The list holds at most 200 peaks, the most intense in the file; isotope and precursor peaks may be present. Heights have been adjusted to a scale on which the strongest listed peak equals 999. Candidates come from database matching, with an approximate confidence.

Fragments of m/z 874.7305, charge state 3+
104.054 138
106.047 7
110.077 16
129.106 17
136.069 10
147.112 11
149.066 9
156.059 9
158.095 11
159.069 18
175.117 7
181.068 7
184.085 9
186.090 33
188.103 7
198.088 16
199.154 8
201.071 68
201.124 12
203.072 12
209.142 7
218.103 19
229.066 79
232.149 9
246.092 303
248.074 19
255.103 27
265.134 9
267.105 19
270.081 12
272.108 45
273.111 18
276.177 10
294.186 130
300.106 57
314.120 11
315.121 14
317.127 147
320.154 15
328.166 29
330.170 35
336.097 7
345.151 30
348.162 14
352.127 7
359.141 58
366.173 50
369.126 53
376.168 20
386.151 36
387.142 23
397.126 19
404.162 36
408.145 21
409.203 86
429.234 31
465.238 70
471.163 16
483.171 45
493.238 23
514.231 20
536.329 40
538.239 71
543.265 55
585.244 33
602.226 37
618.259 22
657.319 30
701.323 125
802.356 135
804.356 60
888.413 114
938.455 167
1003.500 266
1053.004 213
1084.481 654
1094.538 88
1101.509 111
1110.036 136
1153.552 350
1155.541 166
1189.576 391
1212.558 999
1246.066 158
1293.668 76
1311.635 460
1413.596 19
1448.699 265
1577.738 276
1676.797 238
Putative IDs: unidentified
Measured neutral mass: 2621.170 Da

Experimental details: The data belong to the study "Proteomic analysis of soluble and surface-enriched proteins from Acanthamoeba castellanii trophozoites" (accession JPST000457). Recorded for this sample: organism: Acanthamoeba castellanii; material: trophozoite cells; method: SDS-PAGE gel bands, nanoESI LC-MS/MS. Digestion enzyme: trypsin.